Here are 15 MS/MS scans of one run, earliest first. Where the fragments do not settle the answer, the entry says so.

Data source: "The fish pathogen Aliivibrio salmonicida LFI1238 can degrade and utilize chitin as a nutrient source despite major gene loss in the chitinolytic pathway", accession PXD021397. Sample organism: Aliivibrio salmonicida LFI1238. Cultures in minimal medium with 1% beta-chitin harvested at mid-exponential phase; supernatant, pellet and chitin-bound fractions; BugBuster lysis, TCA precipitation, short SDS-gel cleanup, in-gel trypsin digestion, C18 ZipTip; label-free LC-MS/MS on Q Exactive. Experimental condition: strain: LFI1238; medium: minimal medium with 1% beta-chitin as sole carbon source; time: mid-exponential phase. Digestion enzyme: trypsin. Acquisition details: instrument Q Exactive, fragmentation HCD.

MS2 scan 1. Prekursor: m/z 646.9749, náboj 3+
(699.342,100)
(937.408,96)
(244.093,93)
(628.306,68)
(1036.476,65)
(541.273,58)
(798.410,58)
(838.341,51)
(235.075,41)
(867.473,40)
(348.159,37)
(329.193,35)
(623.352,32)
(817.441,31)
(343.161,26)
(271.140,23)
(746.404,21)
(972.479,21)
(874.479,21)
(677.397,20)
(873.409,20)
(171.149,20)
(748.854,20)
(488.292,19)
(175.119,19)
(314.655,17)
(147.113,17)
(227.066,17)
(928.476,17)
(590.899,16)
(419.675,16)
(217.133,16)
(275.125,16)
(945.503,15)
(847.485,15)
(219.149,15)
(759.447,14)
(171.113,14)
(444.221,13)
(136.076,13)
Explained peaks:
147.113,y1 +K
488.292,y4 +ANR
759.447,y7 +TAV
874.479,y8 +D
748.854,y13^2+
244.093,b2 +DQ
343.161,b3 +V
227.066,b2-17
136.076,immonium Y
Proposed peptide: DQVVSEQDYDTAVANRK with an M+1 precursor (leaning); or DQVVSEQ[+0.9840]DYDTAVANRK (doubtful)
Taxon: Aliivibrio salmonicida

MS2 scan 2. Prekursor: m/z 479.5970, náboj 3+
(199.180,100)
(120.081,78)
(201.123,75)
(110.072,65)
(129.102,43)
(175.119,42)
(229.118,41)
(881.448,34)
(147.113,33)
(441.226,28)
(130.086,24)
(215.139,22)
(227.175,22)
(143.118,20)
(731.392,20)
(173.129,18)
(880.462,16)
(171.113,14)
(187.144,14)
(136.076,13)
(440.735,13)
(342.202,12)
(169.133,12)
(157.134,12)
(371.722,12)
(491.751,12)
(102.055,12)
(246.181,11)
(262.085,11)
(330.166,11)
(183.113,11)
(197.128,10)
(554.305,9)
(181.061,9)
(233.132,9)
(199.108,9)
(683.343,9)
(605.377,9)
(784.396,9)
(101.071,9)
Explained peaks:
175.119,y1 +R
554.305,y4 +LHQ[+0.9840]
683.343,y5 +E
784.396,y6 +T
881.448,y7 +P
491.751,y8^2+ +T
227.175,b2 +IL
342.202,b3 +D
199.180,a2
330.166,int. DIT
102.055,immonium E
110.072,immonium H
Proposed peptide: ILDITPTELHQ[+0.9840]R (fairly confident)
Modified residues: deamidation on Q11
Intensity explained: 36%
Taxon: Aliivibrio salmonicida

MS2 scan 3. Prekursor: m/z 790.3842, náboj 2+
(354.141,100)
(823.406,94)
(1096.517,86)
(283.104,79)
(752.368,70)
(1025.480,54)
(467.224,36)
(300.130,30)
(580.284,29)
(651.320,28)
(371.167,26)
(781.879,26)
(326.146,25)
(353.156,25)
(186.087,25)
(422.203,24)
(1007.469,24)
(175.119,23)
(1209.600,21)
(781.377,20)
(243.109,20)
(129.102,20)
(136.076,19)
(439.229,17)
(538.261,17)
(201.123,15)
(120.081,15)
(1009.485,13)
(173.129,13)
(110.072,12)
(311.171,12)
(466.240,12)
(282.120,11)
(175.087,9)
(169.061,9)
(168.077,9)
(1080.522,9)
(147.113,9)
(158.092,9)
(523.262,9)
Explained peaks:
175.119,y1 +R
466.240,y4 +SGF
523.262,y5 +G
580.284,y6 +G
651.320,y7 +A
752.368,y8 +T
823.406,y9 +A
1025.480,y10 +W[+15.9949]
1096.517,y11 +A
1209.600,y12 +L
186.087,b2 +QG
300.130,b3 +N
371.167,b4 +A
1007.469,y10-18
168.077,b2-18
169.061,b2-17
282.120,b3-18
283.104,b3-17
353.156,b4-18
354.141,b4-17
467.224,b5-17
538.261,b6-17
158.092,a2
781.377,p-18^2+
243.109,int. GNA
120.081,immonium F
781.879,p-18^2+ 13C
Proposed peptide: QGNALAW[+15.9949]ATAGGSGFR (leaning)

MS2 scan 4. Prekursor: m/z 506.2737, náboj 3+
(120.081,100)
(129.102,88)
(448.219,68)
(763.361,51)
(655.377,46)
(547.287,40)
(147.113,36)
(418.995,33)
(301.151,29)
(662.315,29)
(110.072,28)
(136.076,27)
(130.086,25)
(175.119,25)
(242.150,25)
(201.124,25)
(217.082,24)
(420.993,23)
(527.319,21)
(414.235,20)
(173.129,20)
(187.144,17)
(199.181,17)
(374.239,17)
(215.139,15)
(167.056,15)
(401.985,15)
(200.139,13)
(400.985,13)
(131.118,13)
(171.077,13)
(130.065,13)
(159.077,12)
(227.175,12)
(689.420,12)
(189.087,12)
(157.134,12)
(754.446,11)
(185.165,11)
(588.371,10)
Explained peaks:
147.113,y1 +K
301.151,y3 +N[-17.0265]G
448.219,y4 +F
547.287,y5 +V
662.315,y6 +D
763.361,y7 +T
200.139,b2 +KA
414.235,b4 +DV
527.319,b5 +L
655.377,b7 +AG
754.446,b8 +V
129.102,y1-18
130.086,y1-17
173.129,int. VT-28
189.087,int. TD-28
201.124,int. VT
217.082,int. TD
242.150,int. LAG
120.081,immonium F
Proposed peptide: KADVLAGVTDVFN[-17.0265]GK (leaning)

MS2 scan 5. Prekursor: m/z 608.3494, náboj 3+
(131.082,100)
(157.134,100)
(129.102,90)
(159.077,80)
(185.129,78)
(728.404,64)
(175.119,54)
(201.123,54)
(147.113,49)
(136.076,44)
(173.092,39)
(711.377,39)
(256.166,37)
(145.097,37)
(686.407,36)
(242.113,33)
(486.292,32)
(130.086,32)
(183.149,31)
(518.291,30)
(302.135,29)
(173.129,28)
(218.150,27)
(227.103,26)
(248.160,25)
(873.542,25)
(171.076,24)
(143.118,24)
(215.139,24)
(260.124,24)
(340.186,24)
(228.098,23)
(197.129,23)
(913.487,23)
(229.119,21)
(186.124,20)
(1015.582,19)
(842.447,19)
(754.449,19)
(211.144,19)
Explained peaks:
147.113,y1 +K
248.160,y2 +T
873.542,y8
159.077,b2 +SA
129.102,y1-18
130.086,y1-17
201.123,y4-17^2+
228.098,b3-18
131.082,a2
242.113,int. SAT-18
260.124,int. SAT
Proposed peptide: SASATSLFK[+57.0215]LQTLGLTK (doubtful); or AIAAVNGPIAEALIGKDAK with an M+1 precursor (doubtful)

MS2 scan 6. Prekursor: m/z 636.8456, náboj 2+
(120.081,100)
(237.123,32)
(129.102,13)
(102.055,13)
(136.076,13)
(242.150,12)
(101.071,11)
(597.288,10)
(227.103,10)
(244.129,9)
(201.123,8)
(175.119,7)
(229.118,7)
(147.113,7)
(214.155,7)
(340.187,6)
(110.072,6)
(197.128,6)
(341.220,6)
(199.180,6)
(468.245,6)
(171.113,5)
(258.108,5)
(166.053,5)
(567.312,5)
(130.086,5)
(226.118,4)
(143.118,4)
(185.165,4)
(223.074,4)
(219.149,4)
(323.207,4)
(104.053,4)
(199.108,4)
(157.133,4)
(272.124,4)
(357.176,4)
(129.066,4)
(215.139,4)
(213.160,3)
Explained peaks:
237.123,y2 +FA
242.150,b2 +QI
341.220,b3 +V
567.312,b5 +PQ[+0.9840]
323.207,b3-18
101.071,a1
214.155,a2
185.165,int. IV-28
197.128,int. VP
199.108,int. PQ[+0.9840]-28
201.123,int. EV-28
213.160,int. IV
227.103,int. PQ[+0.9840]
229.118,int. EV
258.108,int. QE
340.187,int. PQ[+0.9840]L
357.176,int. QEV
468.245,int. PQ[+0.9840]LQ
597.288,int. PQ[+0.9840]LQE
102.055,immonium E
120.081,immonium F
Proposed peptide: QIVPQ[+0.9840]LQEVFA (doubtful)

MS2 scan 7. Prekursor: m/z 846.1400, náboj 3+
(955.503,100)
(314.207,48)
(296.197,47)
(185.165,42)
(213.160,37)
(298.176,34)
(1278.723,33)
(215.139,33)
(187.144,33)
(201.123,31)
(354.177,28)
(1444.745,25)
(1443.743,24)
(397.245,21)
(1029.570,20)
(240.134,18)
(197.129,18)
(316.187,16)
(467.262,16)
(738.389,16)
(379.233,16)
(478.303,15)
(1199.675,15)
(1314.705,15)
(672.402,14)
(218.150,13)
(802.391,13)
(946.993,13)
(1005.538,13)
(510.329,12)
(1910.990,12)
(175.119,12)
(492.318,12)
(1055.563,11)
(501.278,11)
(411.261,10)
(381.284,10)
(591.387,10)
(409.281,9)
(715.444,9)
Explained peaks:
218.150,y2 +AK
715.444,y6
1029.570,y9 +NAE
1199.675,y11 +AV
1314.705,y12 +D
1443.743,y13 +E
955.503,y18^2+
1055.563,y20^2+ +TV
213.160,b2 +VL
314.207,b3 +T
201.123,y2-17
946.993,y18-17^2+
296.197,b3-18
409.281,b4-18
510.329,b5-18
185.165,a2
187.144,int. LT-28
197.129,int. VP
215.139,int. LT
240.134,int. PAA
298.176,int. TVP
316.187,int. TIT
354.177,int. PAAN
411.261,int. ITVP
467.262,int. PAANI
1444.745,y13 13C
Proposed peptide: VLTITVPAANIEDAVNAELRN[+0.9840]IAK (fairly confident)
Modified residues: deamidation on N21
Intensity explained: 77%
Taxon: Aliivibrio salmonicida

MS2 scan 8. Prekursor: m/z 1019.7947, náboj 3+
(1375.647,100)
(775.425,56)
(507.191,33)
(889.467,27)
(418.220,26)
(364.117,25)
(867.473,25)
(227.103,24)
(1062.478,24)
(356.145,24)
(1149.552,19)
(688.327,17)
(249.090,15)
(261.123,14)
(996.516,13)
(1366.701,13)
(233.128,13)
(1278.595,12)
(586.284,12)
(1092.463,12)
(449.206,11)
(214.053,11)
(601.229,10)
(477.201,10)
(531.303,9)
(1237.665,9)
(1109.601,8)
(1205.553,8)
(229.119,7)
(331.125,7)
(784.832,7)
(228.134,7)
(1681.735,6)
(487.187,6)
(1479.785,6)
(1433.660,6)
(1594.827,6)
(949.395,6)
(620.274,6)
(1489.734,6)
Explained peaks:
418.220,y3 +GWR
531.303,y4 +L
775.425,y6 +PF
889.467,y7 +N
1149.552,y9 +EM
1278.595,y10 +E
1375.647,y11 +P
688.327,y11^2+
249.090,b2 +TM[+15.9949]
364.117,b3 +D
477.201,b4 +I
949.395,b9
1062.478,b10 +L
784.832,b14^2+
1681.735,b15 +L
449.206,a4
227.103,int. PE
228.134,int. IGG
229.119,int. DI
233.128,int. PY-28
261.123,int. PY
356.145,int. PEE
487.187,int. PEEM
507.191,int. PYMD
601.229,int. PEEMN
620.274,int. PYMDL
Proposed peptide: TM[+15.9949]DIGGDKDLPYMDLPEEMNPFLGWR with an M+1 precursor (fairly confident)
Modified residues: oxidation on M2
Intensity explained: 78%
Taxon: Aliivibrio salmonicida

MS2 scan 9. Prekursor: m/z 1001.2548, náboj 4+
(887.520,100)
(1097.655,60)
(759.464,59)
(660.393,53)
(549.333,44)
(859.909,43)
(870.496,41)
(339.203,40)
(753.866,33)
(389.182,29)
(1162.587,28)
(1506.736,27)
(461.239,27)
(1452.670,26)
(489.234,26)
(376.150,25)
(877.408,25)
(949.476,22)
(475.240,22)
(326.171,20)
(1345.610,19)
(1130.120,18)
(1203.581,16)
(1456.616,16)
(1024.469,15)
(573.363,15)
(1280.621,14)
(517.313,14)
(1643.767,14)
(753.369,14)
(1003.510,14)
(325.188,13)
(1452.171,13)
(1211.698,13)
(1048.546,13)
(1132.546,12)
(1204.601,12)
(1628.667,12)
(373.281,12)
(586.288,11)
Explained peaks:
373.281,y3 +ILK
573.363,y5 +AE
660.393,y6 +S
759.464,y7 +V
887.520,y8 +Q
1097.655,y10 +PI
549.333,y10^2+
1211.698,y11 +N
1130.120,y21^2+
376.150,b3 +YPD
489.234,b4 +L
586.288,b5 +P
877.408,b7 +YQ
1024.469,b8 +F
1456.616,b12
1628.667,b14 +N[+0.9840]G
1345.610,b24^2+
1452.171,b26^2+ +VN
870.496,y8-17
461.239,a4
325.188,int. NPI
326.171,int. PDL
339.203,int. PIQ
389.182,int. PYQ
1452.670,b26^2+ 13C
Proposed peptide: YPDLPYQFTESDN[+0.9840]GLPVIHTTQGDVNPIQVSAEILK with an M+2 precursor (fairly confident)
Modified residues: deamidation on N13
Intensity explained: 71%
Taxon: Aliivibrio salmonicida

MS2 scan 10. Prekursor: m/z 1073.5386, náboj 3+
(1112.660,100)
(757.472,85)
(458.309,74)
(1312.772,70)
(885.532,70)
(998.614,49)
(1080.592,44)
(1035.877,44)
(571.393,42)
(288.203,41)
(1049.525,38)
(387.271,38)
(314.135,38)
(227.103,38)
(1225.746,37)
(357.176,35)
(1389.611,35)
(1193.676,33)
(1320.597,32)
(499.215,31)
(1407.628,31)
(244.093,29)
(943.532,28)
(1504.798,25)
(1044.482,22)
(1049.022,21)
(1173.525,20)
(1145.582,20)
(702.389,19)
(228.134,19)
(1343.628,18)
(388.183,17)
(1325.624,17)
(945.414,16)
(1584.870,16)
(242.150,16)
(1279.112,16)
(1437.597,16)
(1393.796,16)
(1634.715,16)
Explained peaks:
288.203,y2 +LR
387.271,y3 +V
458.309,y4 +A
571.393,y5 +I
757.472,y6 +W
885.532,y7 +Q
998.614,y8 +L
1112.660,y9 +N
1225.746,y10 +L
1312.772,y11 +S
945.414,b8
1044.482,b9 +V
1173.525,b10 +E
1320.597,b11 +F
1407.628,b12 +S
1343.628,b12-64
1389.611,b12-18
227.103,int. PE
228.134,int. LN
242.150,int. LQ
314.135,int. SPE
499.215,int. PESGQ
Proposed peptide: IGFDM[+15.9949]LDHVEFSPESGQSLNLQWIAVLR with an M+1 precursor (confident)
Modified residues: oxidation on M5
Intensity explained: 67%
Taxon: Aliivibrio salmonicida

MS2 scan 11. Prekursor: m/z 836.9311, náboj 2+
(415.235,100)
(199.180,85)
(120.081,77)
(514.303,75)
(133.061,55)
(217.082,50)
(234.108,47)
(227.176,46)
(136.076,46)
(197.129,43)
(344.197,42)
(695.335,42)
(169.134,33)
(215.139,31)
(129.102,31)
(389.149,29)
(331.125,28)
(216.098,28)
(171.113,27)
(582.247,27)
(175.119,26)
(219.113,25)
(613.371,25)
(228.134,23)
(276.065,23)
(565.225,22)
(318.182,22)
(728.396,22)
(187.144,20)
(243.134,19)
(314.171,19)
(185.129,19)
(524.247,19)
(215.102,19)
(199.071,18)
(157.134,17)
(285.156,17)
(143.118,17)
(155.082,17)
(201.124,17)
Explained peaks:
133.061,y1 +N
234.108,y2 +T
216.098,y2-18
217.082,y2-17
331.125,y3-18
524.247,b5-18
582.247,b6-17
695.335,b7-17
285.156,int. NLG
314.171,int. VVD
318.182,int. VFA
344.197,int. PVF
415.235,int. PVFA
514.303,int. PVFAV
613.371,int. PVFAVV
120.081,immonium F
Proposed peptide: EANNLGIPVFAVVDTN (tentative)

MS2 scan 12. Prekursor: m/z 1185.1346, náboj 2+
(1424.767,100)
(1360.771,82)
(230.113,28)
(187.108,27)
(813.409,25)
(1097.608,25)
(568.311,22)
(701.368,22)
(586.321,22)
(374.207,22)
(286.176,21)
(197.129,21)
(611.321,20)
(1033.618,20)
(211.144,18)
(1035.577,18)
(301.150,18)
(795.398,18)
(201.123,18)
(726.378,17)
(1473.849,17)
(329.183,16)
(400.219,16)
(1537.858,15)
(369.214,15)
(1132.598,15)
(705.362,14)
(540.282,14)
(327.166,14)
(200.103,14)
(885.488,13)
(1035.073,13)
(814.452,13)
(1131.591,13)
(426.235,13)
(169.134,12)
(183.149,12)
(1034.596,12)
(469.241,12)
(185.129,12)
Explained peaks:
540.282,y4
611.321,y5 +A
1097.608,y9
1424.767,y12 +PVM
1537.858,y13 +I
187.108,b2 +SV
286.176,b3 +V
586.321,b6 +TQA
1360.771,y12-64
1473.849,y13-64
1132.598,y21-17^2+
369.214,b4-18
568.311,b6-18
813.409,b9-18
301.150,int. TQA
329.183,int. VTQ
374.207,int. PLY
400.219,int. VTQA
701.368,int. PVMPLY
705.362,int. PLYIAM[+15.9949]
Proposed peptide: SVVTQASSAIPVMPLYIAM[+15.9949]VFK with an M+1 precursor (fairly confident)
Modified residues: oxidation on M19
Intensity explained: 63%
Taxon: Aliivibrio salmonicida

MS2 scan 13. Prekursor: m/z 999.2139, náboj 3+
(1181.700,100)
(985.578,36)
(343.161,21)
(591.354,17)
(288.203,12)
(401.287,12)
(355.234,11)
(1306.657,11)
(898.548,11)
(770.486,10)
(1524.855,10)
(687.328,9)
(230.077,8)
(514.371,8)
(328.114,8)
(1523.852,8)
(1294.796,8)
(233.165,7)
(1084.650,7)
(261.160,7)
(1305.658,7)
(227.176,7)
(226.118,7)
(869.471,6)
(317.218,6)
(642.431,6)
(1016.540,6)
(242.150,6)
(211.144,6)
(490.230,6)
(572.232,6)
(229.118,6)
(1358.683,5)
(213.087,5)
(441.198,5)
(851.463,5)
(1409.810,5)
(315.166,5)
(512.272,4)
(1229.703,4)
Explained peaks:
288.203,y2 +LR
401.287,y3 +L
514.371,y4 +L
642.431,y5 +Q
770.486,y6 +Q
898.548,y7 +Q
985.578,y8 +S
1084.650,y9 +V
1181.700,y10 +P
591.354,y10^2+
1409.810,y12 +DL
1523.852,y13 +N
227.176,b2 +LL
355.234,b3 +Q
869.471,b9
1016.540,b10 +F
1358.683,b13 +LND
851.463,b9-18
211.144,int. LP
229.118,int. DI
230.077,int. ND
233.165,int. LF-28
242.150,int. LQ
261.160,int. LF
315.166,int. VSQ
343.161,int. LND
490.230,int. FLND
1524.855,y13 13C
Proposed peptide: LLQAN[+0.9840]GGTLFLNDINDLPVSQQQLLLR with an M+1 precursor (fairly confident)
Modified residues: deamidation on N5
Intensity explained: 82%
Taxon: Aliivibrio salmonicida

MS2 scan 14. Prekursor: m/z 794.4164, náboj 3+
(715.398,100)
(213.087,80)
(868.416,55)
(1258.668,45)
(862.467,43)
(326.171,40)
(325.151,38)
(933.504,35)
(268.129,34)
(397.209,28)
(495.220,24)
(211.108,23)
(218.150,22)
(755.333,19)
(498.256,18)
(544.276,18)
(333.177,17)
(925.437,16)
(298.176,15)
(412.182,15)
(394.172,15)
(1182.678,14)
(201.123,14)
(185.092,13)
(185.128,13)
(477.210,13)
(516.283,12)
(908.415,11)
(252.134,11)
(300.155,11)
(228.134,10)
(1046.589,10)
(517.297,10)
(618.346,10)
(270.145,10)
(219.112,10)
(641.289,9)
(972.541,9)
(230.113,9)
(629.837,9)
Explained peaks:
218.150,y2 +AK
333.177,y3 +D
517.297,y5 +AI
618.346,y6 +T
715.398,y7 +P
862.467,y8 +F
933.504,y9 +A
1046.589,y10 +I
1258.668,y12 +PD
629.837,y12^2+
211.108,b2 +IN[-17.0265]
268.129,b3 +G
325.151,b4 +G
412.182,b5 +S
641.289,b7 +TQ
755.333,b8 +N
868.416,b9 +L
925.437,b10 +G
201.123,y2-17
394.172,b5-18
495.220,b6-18
908.415,b10-17
185.092,int. PD-28
185.128,int. IA
213.087,int. PD
219.112,int. AF
228.134,int. NL
230.113,int. TQ
252.134,int. PTA-18
270.145,int. PTA
300.155,int. DIA
326.171,int. PDI
397.209,int. PDIA
498.256,int. PTAID
544.276,int. PDIAF
Proposed peptide: IN[-17.0265]GGSTQNLGVVPDIAFPTAIDAK (leaning)

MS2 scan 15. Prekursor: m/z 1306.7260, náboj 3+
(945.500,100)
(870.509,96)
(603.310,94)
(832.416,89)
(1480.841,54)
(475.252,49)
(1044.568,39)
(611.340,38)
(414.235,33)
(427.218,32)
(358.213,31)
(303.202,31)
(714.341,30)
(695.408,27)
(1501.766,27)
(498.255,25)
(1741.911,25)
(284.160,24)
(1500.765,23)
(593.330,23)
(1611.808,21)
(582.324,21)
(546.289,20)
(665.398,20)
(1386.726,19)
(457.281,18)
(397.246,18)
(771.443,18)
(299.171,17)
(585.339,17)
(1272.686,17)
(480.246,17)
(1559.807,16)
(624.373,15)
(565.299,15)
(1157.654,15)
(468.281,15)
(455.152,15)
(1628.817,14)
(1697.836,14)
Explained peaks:
303.202,y3 +VGK
475.252,y5 +GD
546.289,y6 +A
603.310,y7 +G
832.416,y9 +TQ
945.500,y10 +L
1044.568,y11 +V
1157.654,y12 +L
1272.686,y13 +D
1386.726,y14 +N
1500.765,y15 +N
1628.817,y16 +Q
1741.911,y17 +I
414.235,b4
624.373,b6 +PI
771.443,b7 +F
870.509,b8 +V
1480.841,b14
714.341,y8-17
1611.808,y16-17
284.160,int. PSV
299.171,int. LAN
358.213,int. PIF
397.246,int. LPSV
427.218,int. PTID
457.281,int. PIFV
468.281,int. PSVLA
498.255,int. PTIDA
582.324,int. PSVLAN
611.340,int. PTIDAL
1501.766,y15 13C
Proposed peptide: GKLDPIFVPTIDALPSVLANIIQNNDLVLTQGAGDVGK with an M+2 precursor (fairly confident)
Modified residues: none
Intensity explained: 87%
Taxon: Aliivibrio salmonicida